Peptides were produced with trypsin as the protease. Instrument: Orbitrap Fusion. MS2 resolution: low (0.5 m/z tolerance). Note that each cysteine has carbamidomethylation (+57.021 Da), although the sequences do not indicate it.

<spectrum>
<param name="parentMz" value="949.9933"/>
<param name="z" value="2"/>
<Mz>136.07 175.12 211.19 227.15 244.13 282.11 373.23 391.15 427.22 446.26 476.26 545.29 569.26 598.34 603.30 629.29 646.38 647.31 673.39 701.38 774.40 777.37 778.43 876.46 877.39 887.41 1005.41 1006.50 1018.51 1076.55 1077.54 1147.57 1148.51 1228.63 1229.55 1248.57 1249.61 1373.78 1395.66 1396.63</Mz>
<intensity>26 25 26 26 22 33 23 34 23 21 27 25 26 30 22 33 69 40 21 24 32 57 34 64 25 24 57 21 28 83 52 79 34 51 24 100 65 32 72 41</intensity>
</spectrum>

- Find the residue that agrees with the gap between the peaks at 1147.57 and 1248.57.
  Gap 101.00: threonine (T), residue mass 101.05.

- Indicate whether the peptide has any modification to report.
  No, there is none to report.

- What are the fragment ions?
  y1 175.12
y5 646.38
y6 777.37
y7 876.46
y8 1005.41
y9 1076.55
y10 1147.57
y11 1248.57
y12 1395.66
b4 391.15
y5-NH3 629.29
b4-H2O 373.23
a5 476.26
imm. Y 136.07
y6 13C 778.43
y7 13C 877.39
y8 13C 1006.50
y9 13C 1077.54
y10 13C 1148.51
y11 13C 1249.61
y12 13C 1396.63

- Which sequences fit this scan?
  GIYGLFTAAEVMPQFVR
Certainty: 99%
Competing matches: none found

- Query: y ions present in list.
  y1, y5, y6, y7, y8, y9, y10, y11 and y12.

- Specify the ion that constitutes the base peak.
  m/z 1248.57 is due to y11, that is, the last 11 residues (TAAEVMPQFVR), charge 1+.

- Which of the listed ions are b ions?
  b4.